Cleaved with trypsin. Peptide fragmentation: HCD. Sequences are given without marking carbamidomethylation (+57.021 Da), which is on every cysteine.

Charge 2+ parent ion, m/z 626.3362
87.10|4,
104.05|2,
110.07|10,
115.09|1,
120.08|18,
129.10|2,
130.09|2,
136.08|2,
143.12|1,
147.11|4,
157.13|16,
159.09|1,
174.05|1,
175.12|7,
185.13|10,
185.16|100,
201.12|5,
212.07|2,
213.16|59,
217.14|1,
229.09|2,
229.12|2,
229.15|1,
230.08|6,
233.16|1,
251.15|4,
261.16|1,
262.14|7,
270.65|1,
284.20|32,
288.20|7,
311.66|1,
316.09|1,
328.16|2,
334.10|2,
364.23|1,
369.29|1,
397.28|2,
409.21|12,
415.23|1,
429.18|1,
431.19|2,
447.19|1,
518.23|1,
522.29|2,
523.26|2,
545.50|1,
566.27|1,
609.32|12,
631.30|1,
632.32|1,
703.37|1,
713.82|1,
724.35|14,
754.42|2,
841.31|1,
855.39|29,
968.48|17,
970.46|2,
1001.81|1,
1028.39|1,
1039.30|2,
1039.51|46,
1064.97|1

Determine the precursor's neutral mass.
1250.658 Da; that is (m/z − 1.00728) times 2.

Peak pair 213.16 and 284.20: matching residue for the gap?
The gap amounts to 71.04; the matching residue is alanine (A) at residue mass 71.04.

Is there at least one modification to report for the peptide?
The answer is no.

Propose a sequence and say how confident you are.
LVAIMDSLFDK, 0.99

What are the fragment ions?
147.11 -> y1; 262.14 -> y2; 409.21 -> y3; 522.29 -> y4; 609.32 -> y5; 724.35 -> y6; 855.39 -> y7; 968.48 -> y8; 1039.51 -> y9; 213.16 -> b2; 284.20 -> b3; 397.28 -> b4; 129.10 -> y1-18; 130.09 -> y1-17; 185.16 -> a2; 369.29 -> a4; 157.13 -> int. AI-28; 185.13 -> int. AI; 201.12 -> int. SL; 233.16 -> int. LF-28; 261.16 -> int. LF; 316.09 -> int. MDS-18; 334.10 -> int. MDS; 431.19 -> int. AIMD; 447.19 -> int. IMDS; 104.05 -> Imm-M; 120.08 -> Imm-F

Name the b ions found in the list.
b2, b3 and b4.

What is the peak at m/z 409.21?
The peak at m/z 409.21 belongs to y3, i.e. the last 3 residues (FDK), charge 1+.